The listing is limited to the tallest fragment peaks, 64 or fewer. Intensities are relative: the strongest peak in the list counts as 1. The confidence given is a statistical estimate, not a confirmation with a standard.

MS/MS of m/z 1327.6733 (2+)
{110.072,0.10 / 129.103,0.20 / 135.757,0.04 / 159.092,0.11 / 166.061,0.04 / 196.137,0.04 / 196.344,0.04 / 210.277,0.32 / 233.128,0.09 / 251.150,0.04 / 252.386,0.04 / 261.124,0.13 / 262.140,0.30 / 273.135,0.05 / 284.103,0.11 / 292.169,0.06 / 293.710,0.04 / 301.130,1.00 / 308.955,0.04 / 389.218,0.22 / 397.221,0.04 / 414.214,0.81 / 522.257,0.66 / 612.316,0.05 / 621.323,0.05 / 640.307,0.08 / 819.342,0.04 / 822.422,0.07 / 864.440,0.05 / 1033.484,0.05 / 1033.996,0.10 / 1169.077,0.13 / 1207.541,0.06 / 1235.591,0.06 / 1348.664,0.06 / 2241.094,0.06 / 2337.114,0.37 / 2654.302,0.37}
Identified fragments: 262.140 y2; 522.257 y4; 621.323 y5; 301.130 b2; 414.214 b3; 640.307 b5; 273.135 a2; 612.316 a5; 233.128 int. PY-CO; 251.150 int. HL; 261.124 int. PY; 389.218 int. PYK; 397.221 int. PLW; 110.072 Imm-H; 159.092 Imm-W
Hits:
- YHLPEPLWQAIVNTQGWVPYKD, probability 90%
Modified residues: none; Calculated monoisotopic mass: 2653.3329 Da; Matched intensity: 61%; Bonds covered: 6 of 21; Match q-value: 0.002; Source protein: Probable NADH-dependent flavin oxidoreductase YqiG (yqiG, P54524); Species: Bacillus subtilis; Observed mass: 2653.332 Da; Residues the ladder does not order: Y1-H2, P4-E5, P6-W17, P19-Y20, K21-D22

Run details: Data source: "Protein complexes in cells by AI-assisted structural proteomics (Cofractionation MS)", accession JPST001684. Sample origin: Bacillus subtilis subsp. subtilis str. 168. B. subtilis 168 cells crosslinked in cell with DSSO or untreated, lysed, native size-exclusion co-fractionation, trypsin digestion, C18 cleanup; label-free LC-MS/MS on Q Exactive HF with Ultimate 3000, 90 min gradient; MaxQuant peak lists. Sample details: strain: 168. Cleaved with trypsin.